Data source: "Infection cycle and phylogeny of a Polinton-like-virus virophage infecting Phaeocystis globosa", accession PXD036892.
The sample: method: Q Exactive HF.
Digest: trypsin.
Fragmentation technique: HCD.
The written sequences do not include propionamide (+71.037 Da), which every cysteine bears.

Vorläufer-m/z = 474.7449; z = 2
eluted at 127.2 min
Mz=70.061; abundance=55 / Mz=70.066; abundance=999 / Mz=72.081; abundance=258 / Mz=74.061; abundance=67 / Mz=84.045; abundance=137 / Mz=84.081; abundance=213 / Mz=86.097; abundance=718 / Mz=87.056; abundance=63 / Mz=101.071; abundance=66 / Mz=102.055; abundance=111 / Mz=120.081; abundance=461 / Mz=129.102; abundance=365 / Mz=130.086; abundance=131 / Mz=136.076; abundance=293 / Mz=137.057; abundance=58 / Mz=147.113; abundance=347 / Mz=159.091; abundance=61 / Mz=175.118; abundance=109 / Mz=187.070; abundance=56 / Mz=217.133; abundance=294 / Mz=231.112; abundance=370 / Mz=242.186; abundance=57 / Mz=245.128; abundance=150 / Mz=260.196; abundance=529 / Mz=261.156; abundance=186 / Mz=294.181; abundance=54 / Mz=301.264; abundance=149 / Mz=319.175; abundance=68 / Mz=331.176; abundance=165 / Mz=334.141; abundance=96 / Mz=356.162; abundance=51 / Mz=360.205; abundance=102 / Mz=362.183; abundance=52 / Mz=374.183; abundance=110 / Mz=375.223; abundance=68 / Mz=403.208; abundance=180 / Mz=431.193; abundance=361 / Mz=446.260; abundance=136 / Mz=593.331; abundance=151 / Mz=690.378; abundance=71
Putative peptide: [-17.0265]-QFPFADLK (high, 99%)
Error: -0.0 ppm; Intensity explained: 73%; Backbone bonds with an ion: 6 of 7; Protein match: aspartate--tRNA ligase (PANT1444_LOCUS3958, A0A7S0E8L4); Protein positions: 90-97; Order not shown by the fragments: Q1-F2
Peak assignments: 147.113 is y1 | 260.196 is y2 | 375.223 is y3 | 446.260 is y4 | 593.331 is y5 | 690.378 is y6 | 356.162 is b3 | 129.102 is y1-H2O | 130.086 is y1-NH3 | 242.186 is y2-H2O | 84.045 is a1 | 231.112 is a2 | 187.070 is int. AD | 217.133 is int. FP-CO | 245.128 is int. FP | 334.141 is int. FAD | 431.193 is int. PFAD | 70.066 is immonium P | 84.081 is immonium K-NH3 | 86.097 is immonium L/I | 101.071 is immonium Q | 120.081 is immonium F